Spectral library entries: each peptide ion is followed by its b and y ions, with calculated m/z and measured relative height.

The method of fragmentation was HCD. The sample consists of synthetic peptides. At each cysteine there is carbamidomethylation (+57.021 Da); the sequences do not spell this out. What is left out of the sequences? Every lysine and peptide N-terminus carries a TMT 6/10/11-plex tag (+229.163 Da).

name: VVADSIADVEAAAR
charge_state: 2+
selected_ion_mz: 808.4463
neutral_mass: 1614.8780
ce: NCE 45
mz: [175.12, 246.16, 317.19, 329.24, 388.23, 428.31, 499.34, 517.27, 614.37, 616.34, 701.40, 731.37, 802.41, 814.49, 885.52, 915.49, 1000.55, 1002.52, 1117.55, 1188.59, 1287.65]
intensity: [83, 12, 11, 100, 55, 38, 13, 8, 42, 59, 39, 4, 4, 7, 3, 2, 19, 17, 2, 3, 3]
label: ["y1+", "y2+", "y3+", "b1+", "y4+", "b2+", "b3+", "y5+", "b4+", "y6+", "b5+", "y7+", "y8+", "b6+", "b7+", "y9+", "b8+", "y10+", "y11+", "y12+", "y13+"]

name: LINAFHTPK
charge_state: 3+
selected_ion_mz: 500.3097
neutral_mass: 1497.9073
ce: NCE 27
mz: [237.17, 287.69, 343.25, 356.22, 376.28, 456.34, 463.28, 473.33, 513.80, 570.38, 574.38, 641.42, 711.44, 788.49]
intensity: [3, 3, 1, 10, 9, 1, 48, 100, 71, 4, 26, 17, 5, 29]
label: ["y2++", "y3++", "b1+", "y4++", "y1+", "b2+", "b6++", "y2+", "b7++", "b3+", "y3+", "b4+", "y4+", "b5+"]

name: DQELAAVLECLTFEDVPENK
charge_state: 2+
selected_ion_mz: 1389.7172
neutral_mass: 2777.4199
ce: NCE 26
mz: [345.20, 376.28, 473.26, 490.32, 602.30, 715.38, 716.41, 786.42, 815.48, 857.46, 930.51, 956.53, 1059.55, 1069.61, 1198.65, 1206.62, 1307.67, 1358.68, 1420.75, 1471.77, 1572.81, 1580.78]
intensity: [12, 13, 3, 11, 9, 17, 100, 21, 38, 23, 14, 39, 10, 16, 15, 10, 10, 6, 2, 5, 2, 3]
label: ["b1+", "y1+", "b2+", "y2+", "b3+", "b4+", "y4+", "b5+", "y5+", "b6+", "y6+", "b7+", "y7+", "b8+", "b9+", "y8+", "y9+", "b10+", "y10+", "b11+", "b12+", "y11+"]

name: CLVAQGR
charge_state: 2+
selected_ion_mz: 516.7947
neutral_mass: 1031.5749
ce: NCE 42
mz: [175.12, 232.14, 360.20, 390.20, 431.24, 503.28, 530.30, 602.35, 643.39, 673.39, 801.45]
intensity: [71, 14, 8, 80, 18, 90, 21, 100, 34, 55, 17]
label: ["y1+", "y2+", "y3+", "b1+", "y4+", "b2+", "y5+", "b3+", "y6+", "b4+", "b5+"]

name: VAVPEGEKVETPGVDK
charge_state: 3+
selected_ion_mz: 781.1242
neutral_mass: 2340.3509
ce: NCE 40
mz: [246.15, 329.24, 372.73, 376.28, 400.28, 491.30, 499.34, 590.37, 634.88, 647.39, 684.42, 715.93, 725.44, 744.45, 748.94, 799.46, 808.97, 845.49, 873.49, 911.50, 922.01, 971.55, 974.54, 1073.60]
intensity: [1, 49, 1, 58, 100, 12, 54, 3, 6, 7, 2, 2, 4, 40, 4, 2, 2, 12, 2, 3, 5, 3, 7, 6]
label: ["y2++", "b1+", "y5++", "y1+", "b2+", "y2+", "b3+", "y3+", "b8++", "y4+", "b9++", "y9++", "b5+", "y5+", "b10++", "b11++", "y11++", "y6+", "y12++", "b7+", "y13++", "y14++", "y7+", "y8+"]

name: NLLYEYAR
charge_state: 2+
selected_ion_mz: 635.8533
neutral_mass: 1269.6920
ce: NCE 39
mz: [175.12, 246.16, 344.21, 409.22, 457.30, 538.26, 570.38, 701.33, 733.44, 814.41, 862.49, 927.49, 1025.55, 1096.59]
intensity: [100, 9, 49, 39, 53, 7, 71, 15, 40, 17, 55, 16, 10, 10]
label: ["y1+", "y2+", "b1+", "y3+", "b2+", "y4+", "b3+", "y5+", "b4+", "y6+", "b5+", "y7+", "b6+", "b7+"]

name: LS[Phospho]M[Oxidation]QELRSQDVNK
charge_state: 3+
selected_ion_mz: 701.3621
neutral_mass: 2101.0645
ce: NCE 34
mz: [343.25, 376.28, 490.32, 510.25, 538.31, 589.39, 592.29, 594.85, 635.81, 659.37, 704.41, 723.40, 757.35, 785.35, 796.92, 832.47, 863.91, 880.42, 914.39, 919.50]
intensity: [17, 11, 18, 7, 9, 53, 5, 100, 1, 16, 12, 11, 15, 1, 14, 4, 1, 1, 6, 8]
label: ["b1+", "y1+", "y2+", "b2+", "y7++", "y3+", "b7++", "y8++", "b8++", "y9++", "y4+", "y10++", "b10++", "b4+", "y11++", "y5+", "b12++", "y12++", "b5+", "y6+"]

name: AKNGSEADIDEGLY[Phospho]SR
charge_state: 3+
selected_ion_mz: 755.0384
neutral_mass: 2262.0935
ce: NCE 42
mz: [175.12, 262.15, 301.21, 329.74, 386.76, 415.27, 458.78, 505.18, 523.31, 558.82, 616.34, 618.26, 658.47, 672.88, 675.29, 730.39, 772.51, 794.91, 804.33, 823.43, 829.53, 879.97, 919.36, 1032.44, 1045.00, 1045.60, 1147.47, 1218.50, 1231.67, 1459.78, 1491.60]
intensity: [38, 11, 15, 6, 10, 8, 17, 9, 32, 13, 100, 5, 2, 6, 35, 34, 2, 6, 19, 11, 1, 2, 12, 12, 3, 2, 3, 4, 4, 1, 2]
label: ["y1+", "y2+", "b1+", "b2++", "b3++", "b4++", "b5++", "y3+", "b6++", "b7++", "b8++", "y4+", "b2+", "b9++", "y5+", "b10++", "b3+", "b11++", "y6+", "b12++", "b4+", "b13++", "y7+", "y8+", "b15++", "b6+", "y9+", "y10+", "b8+", "b10+", "y13+"]

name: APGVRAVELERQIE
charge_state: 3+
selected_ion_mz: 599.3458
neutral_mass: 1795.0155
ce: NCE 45
mz: [148.06, 261.14, 301.21, 355.73, 391.25, 398.26, 440.78, 455.28, 505.30, 545.30, 554.35, 561.85, 626.37, 671.38, 674.35, 699.89, 704.42, 748.41, 787.43, 916.47, 1015.54, 1086.58, 1251.73]
intensity: [30, 9, 92, 31, 7, 6, 10, 100, 87, 30, 31, 28, 48, 2, 12, 5, 15, 17, 32, 22, 16, 17, 4]
label: ["y1+", "y2+", "b1+", "b5++", "b6++", "b2+", "b7++", "b3+", "b8++", "y4+", "b4+", "b9++", "b10++", "y11++", "y5+", "y12++", "b11++", "y13++", "y6+", "y7+", "y8+", "y9+", "b10+"]

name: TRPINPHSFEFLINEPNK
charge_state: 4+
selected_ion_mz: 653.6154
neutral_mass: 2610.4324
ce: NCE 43
mz: [294.19, 331.22, 349.21, 376.28, 378.22, 406.25, 427.24, 454.78, 470.26, 487.32, 490.32, 519.28, 523.31, 566.82, 587.37, 640.36, 697.46, 704.88, 716.41, 778.41, 811.50, 830.46, 834.96, 908.55, 1045.61]
intensity: [19, 1, 6, 30, 15, 12, 6, 20, 27, 3, 36, 8, 40, 44, 80, 23, 2, 100, 5, 31, 11, 8, 5, 2, 3]
label: ["y3++", "b1+", "b7+++", "y1+", "b8+++", "b5++", "b9+++", "b6++", "b10+++", "b2+", "y2+", "b11+++", "b7++", "b8++", "y3+", "b9++", "b4+", "b10++", "y4+", "b11++", "b5+", "y5+", "b12++", "b6+", "b7+"]

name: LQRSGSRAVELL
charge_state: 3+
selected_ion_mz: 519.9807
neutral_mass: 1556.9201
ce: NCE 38
mz: [132.10, 245.19, 314.21, 343.25, 357.73, 386.24, 429.75, 471.31, 507.80, 543.32, 544.31, 592.86, 608.34, 657.38, 713.92, 844.49, 931.52]
intensity: [100, 50, 65, 24, 9, 35, 6, 15, 9, 6, 6, 6, 12, 41, 6, 9, 21]
label: ["y1+", "y2+", "b3++", "b1+", "b4++", "b5++", "b6++", "b2+", "b7++", "b8++", "y10++", "b9++", "y11++", "b10++", "b11++", "y8+", "y9+"]

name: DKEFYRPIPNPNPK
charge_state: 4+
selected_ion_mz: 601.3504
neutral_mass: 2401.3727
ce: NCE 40
mz: [237.17, 342.72, 345.20, 351.73, 376.28, 416.25, 433.25, 465.60, 473.33, 489.79, 503.29, 535.64, 571.32, 573.66, 587.37, 606.01, 644.02, 649.37, 676.38, 684.42, 686.73, 697.90, 754.44, 786.45, 798.47, 802.96, 831.50, 850.97, 859.99, 895.52, 908.51, 965.53, 978.57, 1141.63]
intensity: [12, 2, 8, 2, 27, 8, 3, 3, 100, 12, 5, 7, 7, 27, 8, 7, 8, 6, 2, 18, 3, 3, 6, 2, 2, 2, 2, 3, 38, 5, 2, 7, 1, 2]
label: ["y2++", "y4++", "b1+", "b2++", "y1+", "b3++", "b6+++", "b7+++", "y2+", "b4++", "b8+++", "b9+++", "b5++", "b10+++", "y3+", "b11+++", "b12+++", "b6++", "b13+++", "y4+", "y13+++", "b7++", "b8++", "y11++", "y5+", "b9++", "b3+", "y12++", "b10++", "y6+", "b11++", "b12++", "b4+", "b5+"]

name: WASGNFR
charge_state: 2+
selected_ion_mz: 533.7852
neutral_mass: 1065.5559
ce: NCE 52
mz: [175.12, 322.19, 416.25, 436.23, 487.29, 493.25, 574.32, 580.28, 631.34, 651.32, 745.38]
intensity: [100, 14, 54, 5, 38, 8, 25, 9, 22, 16, 9]
label: ["y1+", "y2+", "b1+", "y3+", "b2+", "y4+", "b3+", "y5+", "b4+", "y6+", "b5+"]

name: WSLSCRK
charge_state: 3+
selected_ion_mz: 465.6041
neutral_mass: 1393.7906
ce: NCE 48
mz: [266.69, 346.71, 376.28, 390.22, 416.25, 490.28, 503.28, 510.27, 616.37, 703.40, 779.44, 979.56]
intensity: [4, 3, 92, 4, 57, 6, 100, 3, 21, 12, 2, 4]
label: ["y2++", "y3++", "y1+", "y4++", "b1+", "y6++", "b2+", "b6++", "b3+", "b4+", "y4+", "y6+"]